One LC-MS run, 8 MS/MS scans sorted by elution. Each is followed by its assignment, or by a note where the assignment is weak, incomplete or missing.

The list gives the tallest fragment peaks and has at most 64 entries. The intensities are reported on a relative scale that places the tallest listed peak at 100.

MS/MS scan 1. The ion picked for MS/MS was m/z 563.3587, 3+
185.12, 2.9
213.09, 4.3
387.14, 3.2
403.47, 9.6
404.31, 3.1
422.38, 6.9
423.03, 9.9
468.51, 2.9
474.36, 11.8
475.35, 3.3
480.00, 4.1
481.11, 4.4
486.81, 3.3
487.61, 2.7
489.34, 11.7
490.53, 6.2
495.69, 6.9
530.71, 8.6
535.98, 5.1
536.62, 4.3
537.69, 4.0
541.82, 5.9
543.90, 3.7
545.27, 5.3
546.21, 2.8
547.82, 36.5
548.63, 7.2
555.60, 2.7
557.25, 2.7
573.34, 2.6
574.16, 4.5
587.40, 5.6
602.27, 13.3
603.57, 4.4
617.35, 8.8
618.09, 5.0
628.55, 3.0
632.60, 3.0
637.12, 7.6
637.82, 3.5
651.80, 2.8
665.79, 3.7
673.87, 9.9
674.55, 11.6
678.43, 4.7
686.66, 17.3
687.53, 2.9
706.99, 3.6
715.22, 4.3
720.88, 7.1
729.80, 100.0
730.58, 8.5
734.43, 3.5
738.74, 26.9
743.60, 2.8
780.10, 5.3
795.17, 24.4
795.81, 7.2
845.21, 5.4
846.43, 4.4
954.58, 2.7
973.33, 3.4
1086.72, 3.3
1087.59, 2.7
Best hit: VLT[+27.9949]LFKDAGLITLKK
ID confidence: fairly high, 90%
Could also be: none
Interpreted peaks: 489.34 = y_4 | 422.38 = y_8++ | 617.35 = y_11++ | 673.87 = y_12++ | 738.74 = y_13++ | 795.17 = y_14++ | 530.71 = y_14+++ | 213.09 = b_2 | 423.03 = b_7++ | 973.33 = b_9 | 185.12 = a_2 | 602.27 = y_5 or b_5 | 729.80 = y_13-H2O++ or y_13-NH3++

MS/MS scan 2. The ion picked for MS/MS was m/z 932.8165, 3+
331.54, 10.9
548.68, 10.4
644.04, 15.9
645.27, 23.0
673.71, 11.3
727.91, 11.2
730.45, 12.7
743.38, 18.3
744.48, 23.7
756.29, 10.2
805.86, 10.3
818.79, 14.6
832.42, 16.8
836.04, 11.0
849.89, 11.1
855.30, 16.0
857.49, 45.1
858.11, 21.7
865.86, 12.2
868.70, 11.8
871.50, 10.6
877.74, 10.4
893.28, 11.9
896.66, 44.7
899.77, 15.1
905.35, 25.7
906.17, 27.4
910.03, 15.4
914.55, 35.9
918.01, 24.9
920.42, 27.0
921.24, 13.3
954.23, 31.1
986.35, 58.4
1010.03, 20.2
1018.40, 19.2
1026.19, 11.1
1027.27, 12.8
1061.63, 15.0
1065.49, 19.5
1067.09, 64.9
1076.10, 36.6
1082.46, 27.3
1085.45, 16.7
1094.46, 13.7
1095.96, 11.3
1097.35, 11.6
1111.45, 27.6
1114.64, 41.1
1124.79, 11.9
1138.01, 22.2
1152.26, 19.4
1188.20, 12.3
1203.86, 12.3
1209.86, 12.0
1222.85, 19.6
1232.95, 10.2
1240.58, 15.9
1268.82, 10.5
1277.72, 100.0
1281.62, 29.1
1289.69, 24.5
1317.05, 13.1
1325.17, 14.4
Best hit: QIFWVTAHVPTQSWQNQVNAQ[+0.9840]IAK at M+1
ID confidence: fairly high, 90%
Could also be: none
Interpreted peaks: 645.27 = y_6 | 744.48 = y_7 | 986.35 = y_9 | 1114.64 = y_10 | 857.49 = y_15++ | 1061.63 = y_19++ | 1111.45 = y_20++ | 1277.72 = y_22++ | 1082.46 = b_9 | 905.35 = b_15++ | 1076.10 = b_18++ | 1232.95 = b_21++ | 1289.69 = b_22++ | 1065.49 = b_9-NH3 | 896.66 = b_15-H2O++ | 1067.09 = b_18-H2O++ | 1325.17 = b_23++ or y_23-H2O++

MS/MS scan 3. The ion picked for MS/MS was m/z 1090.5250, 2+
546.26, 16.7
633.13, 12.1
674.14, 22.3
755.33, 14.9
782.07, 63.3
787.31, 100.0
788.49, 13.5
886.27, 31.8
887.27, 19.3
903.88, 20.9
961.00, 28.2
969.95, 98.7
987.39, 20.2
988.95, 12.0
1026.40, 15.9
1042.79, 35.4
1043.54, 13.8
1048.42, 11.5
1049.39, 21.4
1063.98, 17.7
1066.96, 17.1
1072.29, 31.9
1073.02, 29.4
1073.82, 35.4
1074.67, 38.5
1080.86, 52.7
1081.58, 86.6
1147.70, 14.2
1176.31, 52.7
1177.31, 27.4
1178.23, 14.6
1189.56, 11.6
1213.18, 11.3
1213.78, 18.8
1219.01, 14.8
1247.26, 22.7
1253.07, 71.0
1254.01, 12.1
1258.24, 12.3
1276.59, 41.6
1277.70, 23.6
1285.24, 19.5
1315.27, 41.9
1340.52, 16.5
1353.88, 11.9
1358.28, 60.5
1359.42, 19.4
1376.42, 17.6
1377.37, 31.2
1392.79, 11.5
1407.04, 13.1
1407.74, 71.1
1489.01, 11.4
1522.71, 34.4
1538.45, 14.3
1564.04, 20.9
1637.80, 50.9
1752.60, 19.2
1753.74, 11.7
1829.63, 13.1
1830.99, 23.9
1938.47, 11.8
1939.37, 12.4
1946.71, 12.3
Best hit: QIWDN[+0.9840]DMSDSTVLQNVVSK
ID confidence: high, 98%
Could also be: none
Interpreted peaks: 546.26 = y_5 | 674.14 = y_6 | 787.31 = y_7 | 987.39 = y_9 | 1074.67 = y_10 | 1189.56 = y_11 | 1276.59 = y_12 | 1407.74 = y_13 | 1522.71 = y_14 | 1637.80 = y_15 | 1752.60 = y_16 | 969.95 = y_17++ | 1026.40 = y_18++ | 1946.71 = b_17 | 755.33 = b_6-H2O | 1376.42 = b_12-NH3 | 1829.63 = b_16-H2O | 886.27 = b_7-H2O or y_8 | 1081.58 = prec-H2O++ | 788.49 = y_7 13C | 1277.70 = y_12 13C | 1753.74 = y_16 13C

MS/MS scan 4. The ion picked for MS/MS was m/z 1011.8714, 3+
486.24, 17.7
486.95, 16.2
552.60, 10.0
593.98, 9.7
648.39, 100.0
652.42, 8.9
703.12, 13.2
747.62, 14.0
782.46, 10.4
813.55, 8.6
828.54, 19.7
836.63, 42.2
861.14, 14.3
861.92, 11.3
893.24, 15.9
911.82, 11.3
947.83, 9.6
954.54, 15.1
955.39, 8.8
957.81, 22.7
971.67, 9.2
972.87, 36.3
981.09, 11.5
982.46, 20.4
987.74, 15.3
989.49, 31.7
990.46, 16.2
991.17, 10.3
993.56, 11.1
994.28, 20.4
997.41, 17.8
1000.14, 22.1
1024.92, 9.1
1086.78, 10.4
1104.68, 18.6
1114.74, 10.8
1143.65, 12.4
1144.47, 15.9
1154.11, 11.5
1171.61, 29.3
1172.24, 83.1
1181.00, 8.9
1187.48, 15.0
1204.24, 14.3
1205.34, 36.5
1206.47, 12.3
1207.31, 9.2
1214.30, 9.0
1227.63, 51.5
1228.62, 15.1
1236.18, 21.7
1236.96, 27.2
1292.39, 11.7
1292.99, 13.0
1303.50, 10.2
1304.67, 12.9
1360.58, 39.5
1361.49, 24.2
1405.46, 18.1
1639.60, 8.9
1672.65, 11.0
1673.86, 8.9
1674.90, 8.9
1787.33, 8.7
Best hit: ATEFIQGGWEKLPGLTVTN[+0.9840]QNVPFKTR at M+1
ID confidence: fairly high, 90%
Could also be: none
Interpreted peaks: 648.39 = y_5 | 989.49 = y_8 | 1104.68 = y_9 | 1205.34 = y_10 | 1304.67 = y_11 | 1405.46 = y_12 | 1672.65 = y_15 | 836.63 = y_15++ | 957.81 = y_17++ | 1172.24 = y_21++ | 1236.18 = y_22++ | 1292.99 = y_23++ | 1360.58 = b_12 | 1086.78 = b_20++ | 1187.48 = y_10-H2O | 1143.65 = b_21++ or y_20++ | 1227.63 = y_22-NH3++ or y_22-H2O++ | 1206.47 = y_10 13C | 1361.49 = b_12 13C

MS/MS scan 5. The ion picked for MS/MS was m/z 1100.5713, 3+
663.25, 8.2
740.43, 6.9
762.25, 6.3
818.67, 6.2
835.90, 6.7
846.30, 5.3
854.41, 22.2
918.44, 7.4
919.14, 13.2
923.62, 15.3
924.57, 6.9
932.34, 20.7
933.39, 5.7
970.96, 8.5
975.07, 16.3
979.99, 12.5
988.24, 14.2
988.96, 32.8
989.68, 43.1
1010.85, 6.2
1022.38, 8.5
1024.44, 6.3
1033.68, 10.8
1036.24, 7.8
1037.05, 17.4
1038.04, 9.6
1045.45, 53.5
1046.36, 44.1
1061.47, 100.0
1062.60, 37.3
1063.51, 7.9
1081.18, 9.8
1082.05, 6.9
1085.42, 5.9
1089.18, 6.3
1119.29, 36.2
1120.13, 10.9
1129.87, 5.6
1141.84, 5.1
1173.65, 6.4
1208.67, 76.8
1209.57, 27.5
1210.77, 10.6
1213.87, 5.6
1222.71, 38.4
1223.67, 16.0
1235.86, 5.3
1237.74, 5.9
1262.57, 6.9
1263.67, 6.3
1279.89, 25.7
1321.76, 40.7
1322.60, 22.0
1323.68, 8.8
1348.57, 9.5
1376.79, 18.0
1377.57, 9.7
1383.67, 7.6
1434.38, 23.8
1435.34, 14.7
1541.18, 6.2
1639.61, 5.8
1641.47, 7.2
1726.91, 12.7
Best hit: VTMTLGHNPANQFVESHLLFPTTVTATNTR at M+2
ID confidence: high, 98%
Could also be: none
Interpreted peaks: 663.25 = y_6 | 762.25 = y_7 | 1061.47 = y_10 | 1208.67 = y_11 | 1321.76 = y_12 | 1222.71 = y_22++ | 1279.89 = y_23++ | 1348.57 = y_24++ | 1376.79 = y_25++ | 918.44 = y_25+++ | 740.43 = b_7 | 854.41 = b_8 | 1022.38 = b_10 | 1639.61 = b_15 | 1726.91 = b_16 | 932.34 = b_17++ | 988.96 = b_18++ | 1045.45 = b_19++ | 1119.29 = b_20++ | 979.99 = b_18-H2O++ | 1383.67 = a_13 | 923.62 = b_17-H2O++ or a_9 | 1062.60 = y_10 13C | 1209.57 = y_11 13C | 1322.60 = y_12 13C

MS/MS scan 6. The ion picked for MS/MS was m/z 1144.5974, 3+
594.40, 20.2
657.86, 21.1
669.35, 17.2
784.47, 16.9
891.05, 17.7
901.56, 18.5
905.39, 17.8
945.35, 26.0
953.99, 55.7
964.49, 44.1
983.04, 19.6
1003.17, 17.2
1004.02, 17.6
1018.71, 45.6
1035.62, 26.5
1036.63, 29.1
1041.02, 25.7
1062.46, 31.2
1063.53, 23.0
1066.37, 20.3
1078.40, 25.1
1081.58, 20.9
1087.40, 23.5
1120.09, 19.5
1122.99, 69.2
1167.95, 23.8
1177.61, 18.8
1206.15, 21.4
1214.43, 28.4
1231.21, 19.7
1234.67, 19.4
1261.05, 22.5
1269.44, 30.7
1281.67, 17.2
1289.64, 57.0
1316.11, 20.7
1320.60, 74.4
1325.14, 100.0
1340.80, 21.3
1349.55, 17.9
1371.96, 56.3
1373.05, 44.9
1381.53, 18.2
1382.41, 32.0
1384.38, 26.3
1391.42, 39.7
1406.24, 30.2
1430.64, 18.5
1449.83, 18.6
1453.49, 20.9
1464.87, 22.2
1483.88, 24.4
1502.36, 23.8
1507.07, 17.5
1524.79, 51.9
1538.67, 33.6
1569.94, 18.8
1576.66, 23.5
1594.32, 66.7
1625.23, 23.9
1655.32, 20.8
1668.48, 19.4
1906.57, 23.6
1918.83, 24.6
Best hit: INKLVTIAGPFDGVVGEDDVANQNSFLTSGQPK at M+1
ID confidence: medium, 70%
Could also be: IN[+0.9840]KLVTIAGPFDGVVGEDDVANQNSFLTSGQPK [very low, 20%]
Interpreted peaks (top candidate): 964.49 = y_9 | 1078.40 = y_10 | 1320.60 = y_12 | 1391.42 = y_13 | 953.99 = y_18++ | 1081.58 = y_21++ | 1261.05 = y_24++ | 1289.64 = y_25++ | 1325.14 = y_26++ | 1381.53 = y_27++ | 1538.67 = y_30++ | 669.35 = b_6 | 1269.44 = b_12 | 1524.79 = b_15 | 1594.32 = b_31++ | 1316.11 = y_26-H2O++

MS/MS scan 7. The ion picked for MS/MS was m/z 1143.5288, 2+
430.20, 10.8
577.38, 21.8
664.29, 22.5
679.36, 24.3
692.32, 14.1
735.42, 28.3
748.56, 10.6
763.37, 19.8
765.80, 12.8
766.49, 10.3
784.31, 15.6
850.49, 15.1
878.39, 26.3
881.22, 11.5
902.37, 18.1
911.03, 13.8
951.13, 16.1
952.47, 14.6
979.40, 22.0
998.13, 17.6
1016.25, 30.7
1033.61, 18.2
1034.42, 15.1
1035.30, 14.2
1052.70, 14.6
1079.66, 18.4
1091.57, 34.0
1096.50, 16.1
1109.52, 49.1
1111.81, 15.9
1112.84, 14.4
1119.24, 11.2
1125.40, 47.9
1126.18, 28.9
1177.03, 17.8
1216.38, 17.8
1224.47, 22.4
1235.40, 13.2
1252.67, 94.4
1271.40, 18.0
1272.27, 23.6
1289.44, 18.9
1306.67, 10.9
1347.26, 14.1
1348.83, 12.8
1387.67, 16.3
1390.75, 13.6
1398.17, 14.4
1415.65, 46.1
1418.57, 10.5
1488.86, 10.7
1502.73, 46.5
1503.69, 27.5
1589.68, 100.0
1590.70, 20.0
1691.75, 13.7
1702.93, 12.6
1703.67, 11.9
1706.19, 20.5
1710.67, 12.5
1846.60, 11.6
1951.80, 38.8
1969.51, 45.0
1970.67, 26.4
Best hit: no reliable match

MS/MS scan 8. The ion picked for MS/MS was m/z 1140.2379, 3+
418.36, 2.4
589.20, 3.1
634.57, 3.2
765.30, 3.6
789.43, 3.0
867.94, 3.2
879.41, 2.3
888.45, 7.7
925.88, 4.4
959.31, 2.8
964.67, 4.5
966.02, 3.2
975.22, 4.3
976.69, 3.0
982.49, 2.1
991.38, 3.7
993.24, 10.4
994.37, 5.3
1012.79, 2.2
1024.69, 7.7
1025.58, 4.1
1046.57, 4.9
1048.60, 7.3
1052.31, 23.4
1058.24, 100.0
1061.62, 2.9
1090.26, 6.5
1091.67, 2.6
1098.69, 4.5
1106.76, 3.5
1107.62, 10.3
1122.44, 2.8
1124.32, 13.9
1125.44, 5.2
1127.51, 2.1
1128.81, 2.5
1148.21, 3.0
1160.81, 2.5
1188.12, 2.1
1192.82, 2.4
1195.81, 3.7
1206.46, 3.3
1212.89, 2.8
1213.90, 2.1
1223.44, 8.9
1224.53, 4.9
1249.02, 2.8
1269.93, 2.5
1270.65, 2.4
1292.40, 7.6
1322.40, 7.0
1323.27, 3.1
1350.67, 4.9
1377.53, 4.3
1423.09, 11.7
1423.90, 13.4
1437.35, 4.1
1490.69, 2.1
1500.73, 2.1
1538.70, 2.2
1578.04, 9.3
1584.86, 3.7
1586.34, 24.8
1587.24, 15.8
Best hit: FVPTKFDSLVAGLDTN[+0.9840]KFDVVMNNMSETAAR
ID confidence: medium, 75%
Could also be: FVPTKFDSLVAGLDTNKFDVVMNNMSETAAR at M+1 [very low, 10%]
Interpreted peaks (top candidate): 765.30 = y_7 | 993.24 = y_9 | 1124.32 = y_10 | 1223.44 = y_11 | 1322.40 = y_12 | 1437.35 = y_13 | 1107.62 = y_20++ | 1249.02 = y_23++ | 1292.40 = y_24++ | 1423.90 = y_26++ | 1058.24 = y_29+++ | 1490.69 = b_14 | 991.38 = b_18++ | 1270.65 = b_23++ | 975.22 = y_9-H2O | 994.37 = y_9 13C | 1125.44 = y_10 13C | 1224.53 = y_11 13C | 1323.27 = y_12 13C

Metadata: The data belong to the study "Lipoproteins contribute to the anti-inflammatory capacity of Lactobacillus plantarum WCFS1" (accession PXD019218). Organism of origin: Lactiplantibacillus plantarum WCFS1. Sample conditions: strain: WCFS1; material: culture supernatant proteins; medium: chemically defined medium; extract: TCA precipitation, SDS-PAGE gel slices; genotype: lgt deletion mutant; fraction: gel slice 5. The enzyme used for digestion was trypsin. For these measurements the instrument was LTQ Orbitrap and fragmentation was done by CID. Expect fragment mass errors of up to 0.5 m/z.